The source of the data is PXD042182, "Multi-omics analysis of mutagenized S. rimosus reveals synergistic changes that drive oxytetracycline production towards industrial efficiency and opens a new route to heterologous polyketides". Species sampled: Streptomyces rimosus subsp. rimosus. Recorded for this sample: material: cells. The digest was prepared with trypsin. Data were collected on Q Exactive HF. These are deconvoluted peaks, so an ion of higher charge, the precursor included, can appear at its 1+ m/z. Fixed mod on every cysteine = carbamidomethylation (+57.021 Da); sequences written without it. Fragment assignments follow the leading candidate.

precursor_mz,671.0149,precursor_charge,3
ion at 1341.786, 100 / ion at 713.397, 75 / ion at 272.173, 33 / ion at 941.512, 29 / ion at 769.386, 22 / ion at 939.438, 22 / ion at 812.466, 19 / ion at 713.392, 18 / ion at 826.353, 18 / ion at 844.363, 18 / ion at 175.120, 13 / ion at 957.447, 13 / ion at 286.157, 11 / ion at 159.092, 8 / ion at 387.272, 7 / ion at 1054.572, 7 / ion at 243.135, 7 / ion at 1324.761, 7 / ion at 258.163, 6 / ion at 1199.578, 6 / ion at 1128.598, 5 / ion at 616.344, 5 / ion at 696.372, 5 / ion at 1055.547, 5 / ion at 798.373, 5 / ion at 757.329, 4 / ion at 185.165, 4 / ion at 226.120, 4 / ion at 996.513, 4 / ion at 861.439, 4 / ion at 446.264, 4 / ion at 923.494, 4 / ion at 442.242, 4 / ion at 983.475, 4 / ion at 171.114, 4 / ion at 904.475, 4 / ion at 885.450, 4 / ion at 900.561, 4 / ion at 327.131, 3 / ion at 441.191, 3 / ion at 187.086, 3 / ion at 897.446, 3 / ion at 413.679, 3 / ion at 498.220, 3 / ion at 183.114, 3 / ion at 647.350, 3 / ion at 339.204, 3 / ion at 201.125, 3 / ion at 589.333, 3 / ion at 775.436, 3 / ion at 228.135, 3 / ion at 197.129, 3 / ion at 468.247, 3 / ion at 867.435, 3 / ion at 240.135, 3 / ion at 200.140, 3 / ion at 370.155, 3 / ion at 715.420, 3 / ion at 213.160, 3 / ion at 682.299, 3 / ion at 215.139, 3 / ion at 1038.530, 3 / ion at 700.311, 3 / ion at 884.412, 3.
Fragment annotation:
m/z 175.12: y1 +R
m/z 387.27: y3 +LV
m/z 616.34: y5 +ND
m/z 713.39: y6 +P
m/z 812.47: y7 +V
m/z 941.51: y8 +E
m/z 370.16: b3 +MTH
m/z 441.19: b4 +A
m/z 700.31: b7 +STA
m/z 757.33: b8 +G
m/z 844.36: b9 +S
m/z 957.45: b10 +L
m/z 1199.58: b12 +LE
m/z 696.37: y6-NH3
m/z 923.49: y8-H2O
m/z 682.30: b7-H2O
m/z 826.35: b9-H2O
m/z 413.68: b9-H2O^2
m/z 939.44: b10-H2O
m/z 327.13: int PND
Putative peptide: MTHASTAGSLLEVPNDLVR (near certain)
Modifications: none; Precursor error: +1.2 ppm; Intensity explained: 34%; Cleavages seen: 12 of 18; Protein match: Cystathionine gamma-synthase (metB1, A0ABY3YZB0); Protein positions: 348-366; Protein's organism: Streptomyces rimosus; Observed mass: 2010.023 Da; Stretches of unproven order: M1-H3, S5-A7, N15-D16, L17-V18